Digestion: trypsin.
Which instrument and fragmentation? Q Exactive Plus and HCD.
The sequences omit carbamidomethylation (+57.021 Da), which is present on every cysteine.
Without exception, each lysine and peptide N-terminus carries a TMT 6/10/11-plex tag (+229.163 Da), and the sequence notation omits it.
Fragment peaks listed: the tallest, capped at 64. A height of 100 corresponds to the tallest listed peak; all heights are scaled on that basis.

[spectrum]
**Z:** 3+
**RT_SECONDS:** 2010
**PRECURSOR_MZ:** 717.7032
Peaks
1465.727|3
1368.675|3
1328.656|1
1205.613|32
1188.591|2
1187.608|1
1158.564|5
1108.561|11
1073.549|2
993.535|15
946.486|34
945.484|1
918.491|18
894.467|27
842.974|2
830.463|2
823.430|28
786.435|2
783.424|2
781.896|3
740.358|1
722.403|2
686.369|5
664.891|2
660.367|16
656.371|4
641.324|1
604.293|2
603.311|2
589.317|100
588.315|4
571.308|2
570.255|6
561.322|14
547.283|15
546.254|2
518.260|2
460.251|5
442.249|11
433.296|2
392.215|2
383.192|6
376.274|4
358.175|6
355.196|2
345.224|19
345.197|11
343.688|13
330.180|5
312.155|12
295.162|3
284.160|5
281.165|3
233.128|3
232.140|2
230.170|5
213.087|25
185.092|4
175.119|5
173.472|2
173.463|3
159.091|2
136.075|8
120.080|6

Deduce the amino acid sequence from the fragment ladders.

The precursor m/z of 717.7032 at charge 3+ translates to a neutral mass of 2150.088 Da.

y series, read from the C-terminus, starting from water plus a proton (19.018):
y1 175.119: +156.101 = R
y2 232.140: +57.021 = G
y3 345.224: +113.084 = L/I
y4 460.251: +115.027 = D
y5 547.283: +87.032 = S
y6 660.367: +113.084 = L/I
y7 823.430: +163.063 = Y
y8 894.467: +71.037 = A
y9 993.535: +99.068 = V
y10 1108.561: +115.026 = D
y11 1205.613: +97.052 = P
y12 1368.675: +163.062 = Y
y13 1465.727: +97.052 = P
From the last y ion to the whole peptide (MH+): 685.37 = a gap of unknown composition

The b ladder begins at 1.007 (a proton) and is read from the N-terminus:
b1 345.197: +344.190 = D with the terminal +229.16
b2 442.249: +97.052 = P
b3 589.317: +147.068 = F
b4 686.369: +97.052 = P
b5 783.424: +97.055 = P
b6 946.486: +163.062 = Y
b8 1158.564: +212.078 = possibly D + P (order not shown)

Record: peptide DPFPPYPDVAYLSDLGR, matched; mass 2150.089 Da, calculated. These steps cannot tell L from I.

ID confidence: near certain
Fragment assignments: 175.12 y1, 232.14 y2, 345.22 y3, 460.25 y4, 547.28 y5, 660.37 y6, 823.43 y7, 894.47 y8, 993.54 y9, 1108.56 y10, 1205.61 y11, 603.31 y11(2+), 1368.68 y12, 1465.73 y13, 781.90 y14(2+), 345.20 b1, 442.25 b2, 589.32 b3, 686.37 b4, 783.42 b5, 946.49 b6, 1158.56 b8, 1187.61 y11-H2O, 1188.59 y11-NH3, 571.31 b3-H2O, 561.32 a3, 918.49 a6, 185.09 int(PD-CO), 213.09 int(PD), 312.16 int(PDV), 358.18 int(PPY), 383.19 int(PDVA), 546.25 int(PDVAY), 570.26 int(PPYPD), 120.08 immonium F, 136.08 immonium Y, 230.17 intact tag